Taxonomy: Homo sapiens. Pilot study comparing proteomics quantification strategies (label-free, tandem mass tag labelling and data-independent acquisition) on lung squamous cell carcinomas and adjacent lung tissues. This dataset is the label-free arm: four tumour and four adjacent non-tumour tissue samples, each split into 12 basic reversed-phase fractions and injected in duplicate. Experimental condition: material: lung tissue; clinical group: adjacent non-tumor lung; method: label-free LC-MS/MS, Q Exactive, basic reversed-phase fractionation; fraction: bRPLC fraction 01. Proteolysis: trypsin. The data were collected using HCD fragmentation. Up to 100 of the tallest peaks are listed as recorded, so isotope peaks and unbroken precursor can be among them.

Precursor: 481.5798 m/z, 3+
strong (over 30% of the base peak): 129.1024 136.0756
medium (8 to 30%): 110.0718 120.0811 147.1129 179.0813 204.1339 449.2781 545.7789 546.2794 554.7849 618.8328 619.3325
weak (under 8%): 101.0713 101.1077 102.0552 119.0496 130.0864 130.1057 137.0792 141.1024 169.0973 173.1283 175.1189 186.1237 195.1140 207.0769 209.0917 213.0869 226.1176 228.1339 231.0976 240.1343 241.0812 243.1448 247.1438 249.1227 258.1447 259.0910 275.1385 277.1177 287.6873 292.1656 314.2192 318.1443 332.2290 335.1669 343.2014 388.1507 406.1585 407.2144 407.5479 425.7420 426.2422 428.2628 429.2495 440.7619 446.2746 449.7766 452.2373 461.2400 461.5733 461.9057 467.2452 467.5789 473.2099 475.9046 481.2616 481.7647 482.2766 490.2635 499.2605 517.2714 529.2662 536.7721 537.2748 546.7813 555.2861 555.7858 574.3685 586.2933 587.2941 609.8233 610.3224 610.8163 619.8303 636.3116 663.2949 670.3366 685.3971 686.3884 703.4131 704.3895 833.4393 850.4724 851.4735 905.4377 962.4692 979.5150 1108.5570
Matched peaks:
147.1129: y1+ +K
204.1339: y2+ +G
332.2290: y3+ +K
446.2746: y4+ +N
574.3685: y5+ +K
287.6873: y5++
703.4131: y6+ +E
850.4724: y7+ +F
425.7420: y7++
979.5150: y8+ +E
490.2635: y8++
1108.5570: y9+ +E
554.7849: y9++
618.8328: y10++ +K
207.0769: b1+ +[Carbamyl]-Y
335.1669: b2+ +K
129.1024: y1-H2O+
130.0864: y1-NH3+
186.1237: y2-H2O+
314.2192: y3-H2O+
428.2628: y4-H2O+
429.2495: y4-NH3+
685.3971: y6-H2O+
686.3884: y6-NH3+
343.2014: y6-H2O++
833.4393: y7-NH3+
545.7789: y9-H2O++
609.8233: y10-H2O++
610.3224: y10-NH3++
318.1443: b2-NH3+
179.0813: a1+
475.9046: precursor-NH3+++
231.0976: EE-CO internal
240.1343: KE-H2O internal
241.0812: EE-H2O internal
243.1448: KN internal
249.1227: EF-CO internal
258.1447: KE internal
259.0910: EE internal
277.1177: EF internal
388.1507: EEF-H2O internal
406.1585: EEF internal
101.1077: imm K
102.0552: imm E
120.0811: imm F
136.0756: imm Y
130.1057: y1-H2O+ M+1
137.0792: imm Y M+1
426.2422: y7++ M+1
546.2794: y9-H2O++ M+1
546.7813: y9-H2O++ M+2
555.2861: y9++ M+1
555.7858: y9++ M+2
619.3325: y10++ M+1
619.8303: y10++ M+2
851.4735: y7+ M+1
Top candidate: [Carbamyl]-YKEEFEKNKGK (secure)
Elemental formula: C64H99N17O21; Calculated mass: 1441.7201 Da; Explained intensity: 78%; Species: Homo sapiens